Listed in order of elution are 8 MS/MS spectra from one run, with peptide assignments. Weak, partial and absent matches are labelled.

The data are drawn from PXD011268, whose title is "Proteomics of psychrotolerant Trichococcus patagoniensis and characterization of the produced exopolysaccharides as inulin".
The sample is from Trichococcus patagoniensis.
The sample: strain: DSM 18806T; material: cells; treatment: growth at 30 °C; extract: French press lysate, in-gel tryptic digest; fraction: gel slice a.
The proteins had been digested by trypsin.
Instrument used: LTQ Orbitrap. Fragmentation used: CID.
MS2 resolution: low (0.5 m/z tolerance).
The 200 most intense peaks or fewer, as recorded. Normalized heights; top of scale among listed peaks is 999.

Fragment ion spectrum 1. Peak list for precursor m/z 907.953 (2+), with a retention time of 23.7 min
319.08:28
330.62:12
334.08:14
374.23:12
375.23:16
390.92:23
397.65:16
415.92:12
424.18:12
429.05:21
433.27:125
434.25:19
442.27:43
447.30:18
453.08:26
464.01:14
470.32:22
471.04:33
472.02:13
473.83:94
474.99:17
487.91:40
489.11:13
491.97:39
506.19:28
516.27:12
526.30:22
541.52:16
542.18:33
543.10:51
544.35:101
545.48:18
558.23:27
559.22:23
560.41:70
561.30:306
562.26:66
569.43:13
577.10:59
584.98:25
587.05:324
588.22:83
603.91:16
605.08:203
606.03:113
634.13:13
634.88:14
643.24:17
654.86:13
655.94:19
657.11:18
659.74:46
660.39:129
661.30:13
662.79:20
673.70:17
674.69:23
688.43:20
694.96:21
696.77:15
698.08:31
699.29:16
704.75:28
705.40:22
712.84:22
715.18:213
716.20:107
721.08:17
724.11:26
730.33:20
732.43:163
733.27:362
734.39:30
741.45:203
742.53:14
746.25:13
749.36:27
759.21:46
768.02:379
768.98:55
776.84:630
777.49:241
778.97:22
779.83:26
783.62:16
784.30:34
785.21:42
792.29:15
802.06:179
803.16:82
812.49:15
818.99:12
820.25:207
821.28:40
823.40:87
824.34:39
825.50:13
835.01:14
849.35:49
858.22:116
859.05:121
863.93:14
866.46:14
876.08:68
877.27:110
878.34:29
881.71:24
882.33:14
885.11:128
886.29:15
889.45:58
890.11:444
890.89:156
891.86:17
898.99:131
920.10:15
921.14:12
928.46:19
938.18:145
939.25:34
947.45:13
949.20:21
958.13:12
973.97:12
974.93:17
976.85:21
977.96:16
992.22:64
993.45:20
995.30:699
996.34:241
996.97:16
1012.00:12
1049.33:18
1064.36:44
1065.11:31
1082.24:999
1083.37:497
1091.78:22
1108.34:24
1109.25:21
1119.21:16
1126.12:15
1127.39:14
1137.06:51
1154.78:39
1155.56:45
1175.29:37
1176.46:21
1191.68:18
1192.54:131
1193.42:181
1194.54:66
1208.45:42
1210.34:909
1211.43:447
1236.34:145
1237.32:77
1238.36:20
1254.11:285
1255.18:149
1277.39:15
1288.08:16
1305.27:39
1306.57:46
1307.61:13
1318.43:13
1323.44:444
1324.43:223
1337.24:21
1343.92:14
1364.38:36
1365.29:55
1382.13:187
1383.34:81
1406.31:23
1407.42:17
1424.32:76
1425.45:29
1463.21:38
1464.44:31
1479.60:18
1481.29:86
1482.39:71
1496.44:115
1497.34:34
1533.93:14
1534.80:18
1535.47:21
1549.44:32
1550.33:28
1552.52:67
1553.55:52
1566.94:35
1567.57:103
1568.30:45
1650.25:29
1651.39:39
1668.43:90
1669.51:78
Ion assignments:
319.08 y3
433.27 y4
561.30 y5
660.39 y6
823.40 y7
938.18 y8
995.30 y9
1082.24 y10
1210.34 y11
1323.44 y12
1481.29 y14
741.45 y14(2+)
1552.52 y15
776.84 y15(2+)
858.22 y16(2+)
390.92 b4
491.97 b5
605.08 b6
733.27 b7
820.25 b8
877.27 b9
992.22 b10
1496.44 b14
1567.57 b15
1668.43 b16
543.10 y5-18
1064.36 y10-18
1193.42 y11-17
587.05 b6-18
715.18 b7-18
1236.34 b12-18
1364.38 b13-18
1549.44 b15-18
577.10 a6
898.99 parent-18(2+)
434.25 y4+i
562.26 y5+i
588.22 b6-18+i
661.30 y6+i
734.39 b7+i
821.28 b8+i
824.34 y7+i
878.34 b9+i
939.25 y8+i
996.34 y9+i
1083.37 y10+i
1194.54 y11-17+i
1211.43 y11+i
1324.43 y12+i
1482.39 y14+i
1497.34 b14+i
1550.33 b15-18+i
1553.55 y15+i
1669.51 b16+i
ID: VYAGTLQSGS[Formyl]YVQNATK
Assignment confidence: 0.90
Other contenders: none

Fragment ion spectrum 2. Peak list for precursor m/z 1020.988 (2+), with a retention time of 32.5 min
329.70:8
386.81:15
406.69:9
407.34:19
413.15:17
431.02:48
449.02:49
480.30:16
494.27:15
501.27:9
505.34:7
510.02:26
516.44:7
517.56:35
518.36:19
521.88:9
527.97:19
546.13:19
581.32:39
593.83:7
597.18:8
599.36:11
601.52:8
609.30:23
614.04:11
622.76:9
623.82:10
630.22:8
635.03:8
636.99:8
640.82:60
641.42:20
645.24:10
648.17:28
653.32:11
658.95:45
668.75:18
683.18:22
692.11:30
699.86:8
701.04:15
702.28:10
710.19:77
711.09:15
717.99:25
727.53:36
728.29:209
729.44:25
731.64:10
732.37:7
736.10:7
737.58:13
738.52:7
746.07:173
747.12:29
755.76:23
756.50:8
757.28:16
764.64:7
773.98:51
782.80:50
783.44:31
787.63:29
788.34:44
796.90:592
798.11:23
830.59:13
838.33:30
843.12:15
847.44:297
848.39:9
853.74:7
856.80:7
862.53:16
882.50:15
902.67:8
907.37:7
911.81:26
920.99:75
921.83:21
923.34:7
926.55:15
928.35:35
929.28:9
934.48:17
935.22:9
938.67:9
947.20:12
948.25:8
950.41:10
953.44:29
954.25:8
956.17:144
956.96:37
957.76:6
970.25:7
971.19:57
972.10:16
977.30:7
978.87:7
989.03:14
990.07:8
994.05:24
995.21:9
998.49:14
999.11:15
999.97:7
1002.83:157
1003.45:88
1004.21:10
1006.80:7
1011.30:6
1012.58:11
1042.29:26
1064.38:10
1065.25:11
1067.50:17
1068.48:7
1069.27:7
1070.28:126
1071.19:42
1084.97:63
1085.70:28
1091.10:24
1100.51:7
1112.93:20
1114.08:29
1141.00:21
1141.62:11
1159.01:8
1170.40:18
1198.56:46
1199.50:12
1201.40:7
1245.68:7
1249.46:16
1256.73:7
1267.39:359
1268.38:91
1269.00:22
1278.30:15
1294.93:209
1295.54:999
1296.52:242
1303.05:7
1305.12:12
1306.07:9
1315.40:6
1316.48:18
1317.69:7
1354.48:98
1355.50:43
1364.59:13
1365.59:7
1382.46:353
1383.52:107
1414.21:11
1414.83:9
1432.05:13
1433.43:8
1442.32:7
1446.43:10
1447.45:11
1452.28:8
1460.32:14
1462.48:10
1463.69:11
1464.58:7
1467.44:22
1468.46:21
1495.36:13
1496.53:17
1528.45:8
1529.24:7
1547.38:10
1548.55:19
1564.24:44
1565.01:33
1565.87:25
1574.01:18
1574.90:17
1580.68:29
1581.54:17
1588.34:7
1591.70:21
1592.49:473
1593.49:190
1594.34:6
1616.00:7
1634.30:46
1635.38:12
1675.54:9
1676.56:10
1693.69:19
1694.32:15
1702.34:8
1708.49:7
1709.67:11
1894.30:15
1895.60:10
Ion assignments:
956.17 y8
1070.28 y9
1295.54 y12
648.17 y12(2+)
1382.46 y13
1592.49 y15
796.90 y15(2+)
847.44 y16(2+)
920.99 y17(2+)
449.02 b4
658.95 b6
746.07 b7
971.19 b10
431.02 b4-18
728.29 b7-18
953.44 b10-18
729.44 b7-18+i
747.12 b7+i
954.25 b10-18+i
972.10 b10+i
1071.19 y9+i
1296.52 y12+i
1383.52 y13+i
1593.49 y15+i
ID: EAFTPLSPGANPS[Formyl]YSSPYK
Assignment confidence: 0.45
Other contenders: EAFTPLSPGANPSYS[Formyl]SPYK [0.40]
Too few site-determining ions to place the modification firmly.

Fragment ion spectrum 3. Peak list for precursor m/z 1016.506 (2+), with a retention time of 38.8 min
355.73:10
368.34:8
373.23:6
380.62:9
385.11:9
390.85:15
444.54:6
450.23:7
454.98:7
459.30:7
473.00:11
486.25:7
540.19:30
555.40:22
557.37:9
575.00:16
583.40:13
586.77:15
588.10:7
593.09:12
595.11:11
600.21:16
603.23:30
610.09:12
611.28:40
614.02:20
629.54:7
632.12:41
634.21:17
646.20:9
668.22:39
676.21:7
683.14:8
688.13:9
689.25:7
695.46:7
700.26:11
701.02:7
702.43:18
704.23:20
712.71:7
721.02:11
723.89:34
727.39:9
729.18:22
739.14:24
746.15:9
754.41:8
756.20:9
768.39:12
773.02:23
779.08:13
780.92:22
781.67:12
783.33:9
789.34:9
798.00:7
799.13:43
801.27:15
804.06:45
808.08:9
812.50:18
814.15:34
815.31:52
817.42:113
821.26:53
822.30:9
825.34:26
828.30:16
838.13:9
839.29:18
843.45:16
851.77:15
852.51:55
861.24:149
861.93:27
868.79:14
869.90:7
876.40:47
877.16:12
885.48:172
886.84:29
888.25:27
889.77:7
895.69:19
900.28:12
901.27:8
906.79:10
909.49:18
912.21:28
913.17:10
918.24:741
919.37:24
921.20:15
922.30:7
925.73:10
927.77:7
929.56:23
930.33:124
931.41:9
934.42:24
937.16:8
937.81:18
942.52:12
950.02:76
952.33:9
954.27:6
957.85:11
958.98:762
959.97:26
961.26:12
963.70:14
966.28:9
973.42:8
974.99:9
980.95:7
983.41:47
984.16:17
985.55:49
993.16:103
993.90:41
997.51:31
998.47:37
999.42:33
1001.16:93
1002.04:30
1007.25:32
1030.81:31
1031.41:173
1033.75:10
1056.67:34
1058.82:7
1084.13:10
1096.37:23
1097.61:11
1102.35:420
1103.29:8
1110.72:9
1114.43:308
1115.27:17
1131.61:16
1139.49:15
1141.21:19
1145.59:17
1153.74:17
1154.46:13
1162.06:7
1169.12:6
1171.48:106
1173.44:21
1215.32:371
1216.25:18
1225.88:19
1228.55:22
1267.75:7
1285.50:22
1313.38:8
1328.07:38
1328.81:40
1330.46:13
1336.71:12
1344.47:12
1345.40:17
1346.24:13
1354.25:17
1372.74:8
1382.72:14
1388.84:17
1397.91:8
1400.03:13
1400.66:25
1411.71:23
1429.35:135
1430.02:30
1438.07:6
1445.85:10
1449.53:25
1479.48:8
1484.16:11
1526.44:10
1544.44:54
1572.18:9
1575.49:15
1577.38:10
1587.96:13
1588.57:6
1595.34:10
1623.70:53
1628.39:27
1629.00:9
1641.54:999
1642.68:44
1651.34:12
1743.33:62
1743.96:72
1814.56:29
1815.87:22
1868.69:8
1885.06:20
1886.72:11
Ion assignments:
632.12 y6
804.06 y8
861.24 y9
918.24 y10
1031.41 y11
1102.35 y12
1215.32 y13
1429.35 y15
1641.54 y17
821.26 y17(2+)
885.48 y18(2+)
958.98 y19(2+)
603.23 b5
704.23 b6
817.42 b7
930.33 b8
1001.16 b9
1114.43 b10
1171.48 b11
1228.55 b12
1285.50 b13
1400.66 b14
1814.56 b18
729.18 y7-18
1411.71 y15-18
1623.70 y17-18
799.13 b7-18
912.21 b8-18
983.41 b9-18
1096.37 b10-18
913.17 b8-18+i
919.37 y10+i
931.41 b8+i
1002.04 b9+i
1103.29 y12+i
1115.27 b10+i
1216.25 y13+i
1642.68 y17+i
ID: DFKPDTIIAIGGGS[Formyl]PMDAAK
Assignment confidence: 0.90
Other contenders: none

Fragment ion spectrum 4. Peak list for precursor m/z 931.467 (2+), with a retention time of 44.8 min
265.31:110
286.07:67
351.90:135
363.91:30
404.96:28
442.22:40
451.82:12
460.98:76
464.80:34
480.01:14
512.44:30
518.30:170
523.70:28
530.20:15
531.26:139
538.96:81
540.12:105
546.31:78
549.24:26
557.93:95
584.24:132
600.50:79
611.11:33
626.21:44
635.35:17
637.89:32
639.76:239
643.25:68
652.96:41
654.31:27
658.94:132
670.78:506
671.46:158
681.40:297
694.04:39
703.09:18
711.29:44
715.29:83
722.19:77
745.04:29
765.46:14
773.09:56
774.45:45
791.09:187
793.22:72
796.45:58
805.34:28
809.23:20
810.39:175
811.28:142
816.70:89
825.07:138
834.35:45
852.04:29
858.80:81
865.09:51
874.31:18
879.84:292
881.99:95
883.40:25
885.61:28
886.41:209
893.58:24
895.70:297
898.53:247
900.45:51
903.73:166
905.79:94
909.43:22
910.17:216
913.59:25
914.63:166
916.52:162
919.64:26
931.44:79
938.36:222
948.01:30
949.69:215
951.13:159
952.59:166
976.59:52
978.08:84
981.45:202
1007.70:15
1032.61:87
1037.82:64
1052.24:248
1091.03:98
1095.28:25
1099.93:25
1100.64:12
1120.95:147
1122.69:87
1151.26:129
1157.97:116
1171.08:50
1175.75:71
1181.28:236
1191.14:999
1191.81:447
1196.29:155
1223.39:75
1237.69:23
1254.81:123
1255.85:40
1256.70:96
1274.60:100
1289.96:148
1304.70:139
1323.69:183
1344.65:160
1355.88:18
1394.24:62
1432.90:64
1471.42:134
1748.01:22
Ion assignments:
518.30 y4
681.40 y5
810.39 y6
938.36 y8
1191.14 y11
1304.70 y12
652.96 y12(2+)
671.46 b6
981.45 b10
1344.65 b13
793.22 y6-17
540.12 b5-18
643.25 a6
ID: MLIAELPGVGAEYPMS[Formyl]R
Assignment confidence: 0.85
Other contenders: none

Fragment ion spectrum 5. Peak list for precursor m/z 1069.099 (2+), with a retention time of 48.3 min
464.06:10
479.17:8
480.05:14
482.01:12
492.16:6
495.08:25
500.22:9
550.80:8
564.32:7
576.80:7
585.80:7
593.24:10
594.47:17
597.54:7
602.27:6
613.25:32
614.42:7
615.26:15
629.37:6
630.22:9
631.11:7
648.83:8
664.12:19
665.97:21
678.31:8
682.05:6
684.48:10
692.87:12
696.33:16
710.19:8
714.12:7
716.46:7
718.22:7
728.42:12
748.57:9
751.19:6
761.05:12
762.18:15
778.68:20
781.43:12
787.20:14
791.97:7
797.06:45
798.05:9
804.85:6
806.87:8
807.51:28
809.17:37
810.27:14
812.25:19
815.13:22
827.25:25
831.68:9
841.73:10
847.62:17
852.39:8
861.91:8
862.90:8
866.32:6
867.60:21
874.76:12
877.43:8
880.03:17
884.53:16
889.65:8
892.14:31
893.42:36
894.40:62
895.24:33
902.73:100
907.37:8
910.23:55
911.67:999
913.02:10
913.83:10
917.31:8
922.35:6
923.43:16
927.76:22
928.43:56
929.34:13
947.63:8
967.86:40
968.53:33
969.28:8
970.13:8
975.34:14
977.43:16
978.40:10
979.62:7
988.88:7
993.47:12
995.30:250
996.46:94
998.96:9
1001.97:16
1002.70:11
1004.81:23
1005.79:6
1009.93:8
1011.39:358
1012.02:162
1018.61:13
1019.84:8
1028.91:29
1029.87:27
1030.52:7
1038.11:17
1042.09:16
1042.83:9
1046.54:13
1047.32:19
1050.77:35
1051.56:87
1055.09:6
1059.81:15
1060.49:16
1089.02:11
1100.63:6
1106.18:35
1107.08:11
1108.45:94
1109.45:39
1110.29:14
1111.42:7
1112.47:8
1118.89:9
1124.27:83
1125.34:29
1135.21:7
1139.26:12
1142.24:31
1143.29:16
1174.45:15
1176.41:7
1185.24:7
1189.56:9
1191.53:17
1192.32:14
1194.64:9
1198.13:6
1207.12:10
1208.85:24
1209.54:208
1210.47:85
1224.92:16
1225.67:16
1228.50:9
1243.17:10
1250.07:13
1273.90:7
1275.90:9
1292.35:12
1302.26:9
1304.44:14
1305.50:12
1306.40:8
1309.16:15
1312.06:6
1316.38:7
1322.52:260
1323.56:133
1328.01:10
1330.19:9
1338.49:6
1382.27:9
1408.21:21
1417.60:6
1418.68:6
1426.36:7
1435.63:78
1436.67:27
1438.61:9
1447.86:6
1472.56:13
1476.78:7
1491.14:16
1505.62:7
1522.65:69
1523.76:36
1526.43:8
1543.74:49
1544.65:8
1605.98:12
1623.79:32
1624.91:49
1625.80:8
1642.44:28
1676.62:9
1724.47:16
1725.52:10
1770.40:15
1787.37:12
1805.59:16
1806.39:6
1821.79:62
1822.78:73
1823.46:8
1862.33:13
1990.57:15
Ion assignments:
495.08 y4
807.51 y7
894.40 y8
995.30 y9
1108.45 y10
1209.54 y11
1322.52 y12
1435.63 y13
1522.65 y14
1623.79 y15
1821.79 y17
911.67 y17(2+)
967.86 y18(2+)
1012.02 y19(2+)
815.13 b8
928.43 b9
1543.74 b15
797.06 b8-18
910.23 b9-18
1124.27 b11-18
902.73 y17-18(2+) or y17-17(2+)
798.05 b8-18+i
895.24 y8+i
929.34 b9+i
996.46 y9+i
1109.45 y10+i
1210.47 y11+i
1323.56 y12+i
1436.67 y13+i
1523.76 y14+i
1544.65 b15+i
1822.78 y17+i
ID: N[Deamidated]SIPTTSILTITSNVVYGKK
Assignment confidence: 0.95
Other contenders: none

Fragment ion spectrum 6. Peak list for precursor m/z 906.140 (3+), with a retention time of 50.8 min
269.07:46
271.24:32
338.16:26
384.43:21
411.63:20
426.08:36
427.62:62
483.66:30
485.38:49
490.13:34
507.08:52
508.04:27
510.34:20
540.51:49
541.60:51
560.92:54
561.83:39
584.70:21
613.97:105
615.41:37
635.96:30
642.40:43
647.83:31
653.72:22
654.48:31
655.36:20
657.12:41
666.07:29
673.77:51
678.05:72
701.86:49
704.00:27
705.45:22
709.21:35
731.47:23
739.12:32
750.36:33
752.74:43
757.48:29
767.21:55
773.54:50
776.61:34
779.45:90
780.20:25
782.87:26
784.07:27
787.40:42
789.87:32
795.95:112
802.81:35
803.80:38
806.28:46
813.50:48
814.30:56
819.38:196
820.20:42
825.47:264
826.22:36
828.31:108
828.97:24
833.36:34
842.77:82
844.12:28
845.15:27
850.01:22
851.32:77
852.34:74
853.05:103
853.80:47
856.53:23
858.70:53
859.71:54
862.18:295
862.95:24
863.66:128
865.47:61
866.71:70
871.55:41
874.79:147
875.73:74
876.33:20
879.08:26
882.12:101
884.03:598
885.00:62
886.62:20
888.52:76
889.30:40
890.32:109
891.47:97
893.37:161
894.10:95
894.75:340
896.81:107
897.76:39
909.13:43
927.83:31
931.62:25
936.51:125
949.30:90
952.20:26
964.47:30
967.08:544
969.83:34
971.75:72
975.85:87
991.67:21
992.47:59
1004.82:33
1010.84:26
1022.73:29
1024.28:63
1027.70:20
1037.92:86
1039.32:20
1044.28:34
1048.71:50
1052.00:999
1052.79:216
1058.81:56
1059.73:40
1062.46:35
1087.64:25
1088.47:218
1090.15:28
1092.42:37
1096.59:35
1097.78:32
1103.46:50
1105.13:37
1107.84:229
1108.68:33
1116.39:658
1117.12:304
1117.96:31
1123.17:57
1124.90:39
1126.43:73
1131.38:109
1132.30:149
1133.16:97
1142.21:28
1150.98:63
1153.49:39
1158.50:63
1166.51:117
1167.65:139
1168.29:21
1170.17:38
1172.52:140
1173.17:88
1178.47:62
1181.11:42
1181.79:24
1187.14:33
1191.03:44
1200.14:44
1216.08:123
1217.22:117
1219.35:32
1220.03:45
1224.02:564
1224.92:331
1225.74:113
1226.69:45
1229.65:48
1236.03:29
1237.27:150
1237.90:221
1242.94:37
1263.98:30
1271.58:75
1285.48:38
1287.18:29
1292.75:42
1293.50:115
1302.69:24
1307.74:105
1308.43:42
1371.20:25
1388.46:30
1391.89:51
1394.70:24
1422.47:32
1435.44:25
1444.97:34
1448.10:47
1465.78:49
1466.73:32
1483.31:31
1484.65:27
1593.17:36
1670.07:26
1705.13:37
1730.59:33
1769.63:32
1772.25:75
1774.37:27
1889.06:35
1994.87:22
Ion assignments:
893.37 y8
992.47 y9
795.95 y14(2+)
967.08 y17(2+)
1052.00 y19(2+)
1116.39 y20(2+)
1237.90 y22(2+)
825.47 y22(3+)
485.38 b4
1107.84 y20-18(2+)
1293.50 y23-18(2+) or y23-17(2+)
ID: IENQEGLDNIDEILKVSQGLM[Dioxidation]VAR
Assignment confidence: 0.80
Other contenders: none

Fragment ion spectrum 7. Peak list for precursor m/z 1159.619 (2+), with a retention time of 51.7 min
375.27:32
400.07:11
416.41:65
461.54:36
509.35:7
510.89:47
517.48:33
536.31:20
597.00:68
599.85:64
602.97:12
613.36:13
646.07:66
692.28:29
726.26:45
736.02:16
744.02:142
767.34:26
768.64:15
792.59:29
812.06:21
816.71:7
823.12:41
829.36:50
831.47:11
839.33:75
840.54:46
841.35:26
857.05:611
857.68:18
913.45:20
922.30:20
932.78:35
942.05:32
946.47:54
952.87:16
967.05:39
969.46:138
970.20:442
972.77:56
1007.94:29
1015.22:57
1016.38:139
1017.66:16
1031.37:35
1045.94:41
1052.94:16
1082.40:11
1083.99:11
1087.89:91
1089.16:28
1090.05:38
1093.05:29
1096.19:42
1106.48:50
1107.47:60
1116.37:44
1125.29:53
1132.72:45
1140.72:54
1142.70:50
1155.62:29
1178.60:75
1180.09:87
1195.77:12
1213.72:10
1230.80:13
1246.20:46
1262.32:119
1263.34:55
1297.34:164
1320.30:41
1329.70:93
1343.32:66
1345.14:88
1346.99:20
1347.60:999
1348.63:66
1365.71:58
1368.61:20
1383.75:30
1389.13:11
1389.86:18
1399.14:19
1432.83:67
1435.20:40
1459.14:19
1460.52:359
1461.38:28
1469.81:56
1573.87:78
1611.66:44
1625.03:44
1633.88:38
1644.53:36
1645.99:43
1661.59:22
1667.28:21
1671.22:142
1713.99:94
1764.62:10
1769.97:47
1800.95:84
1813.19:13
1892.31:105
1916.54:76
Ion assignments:
646.07 y5
1347.60 y11
1460.52 y12
1644.53 y14
1045.94 y18(2+)
744.02 b7
857.05 b8
970.20 b9
1343.32 b12
1800.95 b16
726.26 b7-18
839.33 b8-18
1348.63 y11+i
1461.38 y12+i
ID: LIMEDAAIIPLYQEAETQLR picked at isotope +1
Assignment confidence: 0.90
Other contenders: none

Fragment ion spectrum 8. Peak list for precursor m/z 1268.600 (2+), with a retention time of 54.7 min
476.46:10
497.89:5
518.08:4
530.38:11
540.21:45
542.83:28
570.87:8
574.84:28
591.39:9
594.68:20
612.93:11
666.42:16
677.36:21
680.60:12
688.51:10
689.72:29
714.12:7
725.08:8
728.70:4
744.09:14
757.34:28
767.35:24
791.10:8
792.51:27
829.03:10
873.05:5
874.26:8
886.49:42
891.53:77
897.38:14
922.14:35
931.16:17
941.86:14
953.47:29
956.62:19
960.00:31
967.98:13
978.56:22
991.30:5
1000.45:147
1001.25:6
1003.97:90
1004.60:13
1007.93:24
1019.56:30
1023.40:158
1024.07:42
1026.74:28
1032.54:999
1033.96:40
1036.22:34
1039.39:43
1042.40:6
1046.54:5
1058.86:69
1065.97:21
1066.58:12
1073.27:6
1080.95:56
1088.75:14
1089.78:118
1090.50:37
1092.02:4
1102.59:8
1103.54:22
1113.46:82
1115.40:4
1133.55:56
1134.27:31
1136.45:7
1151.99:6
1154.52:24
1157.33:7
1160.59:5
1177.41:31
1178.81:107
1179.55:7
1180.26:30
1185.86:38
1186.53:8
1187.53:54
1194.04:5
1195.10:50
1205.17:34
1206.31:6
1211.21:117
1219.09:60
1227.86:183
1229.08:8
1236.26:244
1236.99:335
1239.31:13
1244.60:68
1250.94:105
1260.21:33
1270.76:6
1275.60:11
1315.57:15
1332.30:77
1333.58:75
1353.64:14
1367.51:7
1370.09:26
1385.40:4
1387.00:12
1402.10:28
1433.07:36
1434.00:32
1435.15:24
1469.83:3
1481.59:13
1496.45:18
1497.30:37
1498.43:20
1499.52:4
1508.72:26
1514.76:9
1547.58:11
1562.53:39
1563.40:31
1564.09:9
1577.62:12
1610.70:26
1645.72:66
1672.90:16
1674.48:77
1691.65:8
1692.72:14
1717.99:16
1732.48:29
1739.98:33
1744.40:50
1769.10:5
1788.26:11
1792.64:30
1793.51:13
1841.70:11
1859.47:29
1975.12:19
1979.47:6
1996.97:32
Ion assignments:
540.21 y4
677.36 y5
792.51 y6
891.53 y7
1133.55 y9
953.47 y16(2+)
1003.97 y17(2+)
1032.54 y18(2+)
1089.78 y19(2+)
1154.52 y20(2+)
1211.21 y21(2+)
1103.54 b10
1645.72 b15
1996.97 b18
1244.60 y10-17
1023.40 y18-18(2+)
1187.53 b11-17
1113.46 b20-17(2+) or b20-18(2+)
ID: DLEN[Deamidated]GTLTEETAQEIVDHFVM[Oxidation]K
Assignment confidence: 0.98
Other contenders: none